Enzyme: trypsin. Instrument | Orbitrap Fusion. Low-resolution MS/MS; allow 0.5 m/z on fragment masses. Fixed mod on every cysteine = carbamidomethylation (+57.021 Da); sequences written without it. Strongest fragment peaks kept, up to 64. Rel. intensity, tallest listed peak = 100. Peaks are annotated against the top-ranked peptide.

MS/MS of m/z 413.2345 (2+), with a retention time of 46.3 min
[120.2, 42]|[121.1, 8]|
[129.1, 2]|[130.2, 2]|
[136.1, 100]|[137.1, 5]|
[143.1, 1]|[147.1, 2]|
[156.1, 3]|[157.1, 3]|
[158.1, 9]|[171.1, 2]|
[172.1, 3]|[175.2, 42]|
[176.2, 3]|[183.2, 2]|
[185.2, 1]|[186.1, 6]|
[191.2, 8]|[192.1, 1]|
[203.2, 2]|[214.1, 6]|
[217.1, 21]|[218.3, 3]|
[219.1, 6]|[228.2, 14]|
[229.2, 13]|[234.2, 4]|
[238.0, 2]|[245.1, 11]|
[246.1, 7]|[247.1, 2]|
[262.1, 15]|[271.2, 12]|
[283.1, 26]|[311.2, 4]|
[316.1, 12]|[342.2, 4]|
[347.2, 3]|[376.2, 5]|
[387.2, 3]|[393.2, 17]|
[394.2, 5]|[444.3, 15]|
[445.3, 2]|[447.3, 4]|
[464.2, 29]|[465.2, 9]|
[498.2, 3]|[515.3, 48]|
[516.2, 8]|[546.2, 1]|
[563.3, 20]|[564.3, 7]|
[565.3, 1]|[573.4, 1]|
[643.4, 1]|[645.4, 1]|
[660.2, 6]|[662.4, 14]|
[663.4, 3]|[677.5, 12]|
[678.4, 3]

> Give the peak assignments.
175.2  y(1)
387.2  y(3)
444.3  y(4)
515.3  y(5)
662.4  y(6)
311.2  b(2)
157.1  y(1)-H2O
158.1  y(1)-NH3
271.2  y(2)-NH3
498.2  y(5)-NH3
283.1  a(2)
120.2  imm(F)
445.3  y(4) iso1
516.2  y(5) iso1
663.4  y(6) iso1

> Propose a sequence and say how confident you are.
YFAGVLR
Assignment confidence: 0.99

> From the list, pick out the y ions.
y1, y3, y4, y5 and y6.

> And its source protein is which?
Probable aldehyde dehydrogenase (MSMEG_1543, A0QSN7), residues 135 to 141 (shared; other genes: 1).

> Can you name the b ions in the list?
b2.

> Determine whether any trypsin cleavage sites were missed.
There are none.